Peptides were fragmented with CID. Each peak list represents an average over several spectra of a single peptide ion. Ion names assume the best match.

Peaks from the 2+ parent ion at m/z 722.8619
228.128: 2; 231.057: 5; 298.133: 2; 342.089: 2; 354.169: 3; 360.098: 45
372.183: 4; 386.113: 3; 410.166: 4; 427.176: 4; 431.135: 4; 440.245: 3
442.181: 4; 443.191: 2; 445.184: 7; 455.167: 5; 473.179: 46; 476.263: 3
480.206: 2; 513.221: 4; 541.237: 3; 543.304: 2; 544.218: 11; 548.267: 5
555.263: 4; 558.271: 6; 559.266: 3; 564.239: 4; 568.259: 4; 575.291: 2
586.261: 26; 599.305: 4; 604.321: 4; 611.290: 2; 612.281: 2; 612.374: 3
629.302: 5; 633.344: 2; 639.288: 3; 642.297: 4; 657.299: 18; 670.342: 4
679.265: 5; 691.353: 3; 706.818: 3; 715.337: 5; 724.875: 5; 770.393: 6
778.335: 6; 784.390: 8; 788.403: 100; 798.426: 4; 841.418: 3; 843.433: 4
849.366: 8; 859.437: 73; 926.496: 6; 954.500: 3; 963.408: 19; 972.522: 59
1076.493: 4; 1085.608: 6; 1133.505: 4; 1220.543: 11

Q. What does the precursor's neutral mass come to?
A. First m/z − 1.00728, then × 2: 1443.709 Da.

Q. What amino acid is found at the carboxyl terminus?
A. Lysine, written K.

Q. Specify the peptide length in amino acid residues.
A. It has 13 residues.

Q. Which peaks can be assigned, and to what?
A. 476.263 = y4 | 604.321 = y5 +Q | 691.353 = y6 +S | 788.403 = y7 +P | 859.437 = y8 +A | 972.522 = y9 +L | 1085.608 = y10 +I | 543.304 = y10²⁺ | 231.057 = b2 +DD | 360.098 = b3 +E | 473.179 = b4 +I | 586.261 = b5 +L | 657.299 = b6 +A | 770.393 = y7-H2O | 954.500 = y9-H2O | 342.089 = b3-H2O | 455.167 = b4-H2O | 639.288 = b6-H2O | 445.184 = a4 | 558.271 = a5 | 629.302 = a6 | 442.181 = internal PSQE | 555.263 = internal PSQEL | 642.297 = internal PSQELS | 443.191 = internal PSQE+i | 559.266 = a5+i

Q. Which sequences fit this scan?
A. DDEILAPSQELSK
Chance of being right: 99%

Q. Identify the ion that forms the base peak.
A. The peak at m/z 788.403 comes from y7, that is, the last 7 residues (PSQELSK), charge 1+.

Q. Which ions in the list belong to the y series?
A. y4, y5, y6, y7, y8, y9 and y10.